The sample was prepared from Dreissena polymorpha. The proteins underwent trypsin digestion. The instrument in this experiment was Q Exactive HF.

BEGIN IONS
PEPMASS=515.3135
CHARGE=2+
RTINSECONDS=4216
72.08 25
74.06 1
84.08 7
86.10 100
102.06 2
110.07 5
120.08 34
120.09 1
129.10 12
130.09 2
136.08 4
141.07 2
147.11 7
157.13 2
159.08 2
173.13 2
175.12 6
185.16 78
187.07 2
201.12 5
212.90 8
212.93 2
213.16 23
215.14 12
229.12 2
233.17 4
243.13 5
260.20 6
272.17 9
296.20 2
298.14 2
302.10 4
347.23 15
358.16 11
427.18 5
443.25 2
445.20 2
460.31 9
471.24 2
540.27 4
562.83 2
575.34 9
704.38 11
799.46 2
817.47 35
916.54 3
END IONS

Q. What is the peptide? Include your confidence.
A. LVLEDISLK
Reliability: 99%

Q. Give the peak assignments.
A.
- 147.11: y1+
- 260.20: y2+
- 347.23: y3+
- 460.31: y4+
- 575.34: y5+
- 704.38: y6+
- 817.47: y7+
- 916.54: y8+
- 213.16: b2+
- 129.10: y1-H2O+
- 130.09: y1-NH3+
- 799.46: y7-H2O+
- 185.16: a2+
- 173.13: internal IS-CO
- 201.12: internal IS
- 215.14: internal LE-CO
- 229.12: internal DI
- 243.13: internal LE
- 358.16: internal LED
- 445.20: internal EDIS
- 72.08: V immonium
- 84.08: K-NH3 immonium
- 86.10: L/I immonium
- 102.06: E immonium

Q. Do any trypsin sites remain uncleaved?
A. No.

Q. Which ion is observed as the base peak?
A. The peak at m/z 86.10 is the ion L/I immonium, which here means the immonium ion of leucine or isoleucine.